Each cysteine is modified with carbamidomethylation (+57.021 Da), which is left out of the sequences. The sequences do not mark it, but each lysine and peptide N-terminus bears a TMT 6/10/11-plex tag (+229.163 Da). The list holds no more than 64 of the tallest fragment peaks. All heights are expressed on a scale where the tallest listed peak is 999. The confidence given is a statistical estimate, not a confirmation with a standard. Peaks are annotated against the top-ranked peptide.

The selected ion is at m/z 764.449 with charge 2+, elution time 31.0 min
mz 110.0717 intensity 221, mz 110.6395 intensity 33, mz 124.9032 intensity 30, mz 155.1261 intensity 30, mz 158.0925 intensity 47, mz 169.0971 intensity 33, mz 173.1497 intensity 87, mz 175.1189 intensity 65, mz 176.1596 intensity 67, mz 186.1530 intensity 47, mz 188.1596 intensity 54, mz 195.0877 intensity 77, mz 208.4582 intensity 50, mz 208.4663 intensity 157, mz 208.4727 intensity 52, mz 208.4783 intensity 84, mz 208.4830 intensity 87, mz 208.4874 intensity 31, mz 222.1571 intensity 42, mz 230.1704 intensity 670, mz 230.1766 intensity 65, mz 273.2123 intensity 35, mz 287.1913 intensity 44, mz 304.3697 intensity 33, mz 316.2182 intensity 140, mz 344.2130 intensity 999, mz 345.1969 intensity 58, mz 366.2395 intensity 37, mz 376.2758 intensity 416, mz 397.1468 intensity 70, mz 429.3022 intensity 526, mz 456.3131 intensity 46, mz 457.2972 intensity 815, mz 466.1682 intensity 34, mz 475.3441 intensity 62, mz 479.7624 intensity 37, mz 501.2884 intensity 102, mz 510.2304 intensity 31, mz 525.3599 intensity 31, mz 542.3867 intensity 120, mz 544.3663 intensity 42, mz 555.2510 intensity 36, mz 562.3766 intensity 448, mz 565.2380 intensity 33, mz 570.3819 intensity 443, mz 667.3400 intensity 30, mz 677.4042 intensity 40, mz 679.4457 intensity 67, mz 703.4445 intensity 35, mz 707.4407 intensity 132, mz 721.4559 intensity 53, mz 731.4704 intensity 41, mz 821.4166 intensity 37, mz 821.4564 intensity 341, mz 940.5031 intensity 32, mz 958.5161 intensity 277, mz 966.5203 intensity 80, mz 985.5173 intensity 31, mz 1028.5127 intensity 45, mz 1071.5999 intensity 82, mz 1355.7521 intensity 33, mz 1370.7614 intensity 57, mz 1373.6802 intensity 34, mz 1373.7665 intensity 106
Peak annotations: 376.2758 is y1 +K, 475.3441 is y2 +V, 562.3766 is y3 +S, 677.4042 is y4 +D, 821.4564 is y6 +GS, 958.5161 is y7 +H, 479.7624 is y7++, 1071.5999 is y8 +I, 344.2130 is b1 +N, 457.2972 is b2 +I, 570.3819 is b3 +I, 707.4407 is b4 +H, 966.5203 is b7 +GSD, 544.3663 is y3-H2O, 940.5031 is y7-H2O, 316.2182 is a1, 429.3022 is a2, 542.3867 is a3, 679.4457 is a4, 195.0877 is HG internal, 397.1468 is HGSD internal, 110.0717 is H immonium, 230.1704 is whole tag
Peptide call: NIIHGSDSVK (0.99)
PTMs: only the fixed ones; Cleavages seen: 8 of 9; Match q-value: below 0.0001; Residues whose order the peaks leave open: G5-S6

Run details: The biological material was derived from Homo sapiens. The sample: run type: fraction series; material: cells; fraction: 7. Protein cleavage by trypsin. MS2 spectra: HCD, acquired on Q Exactive HF.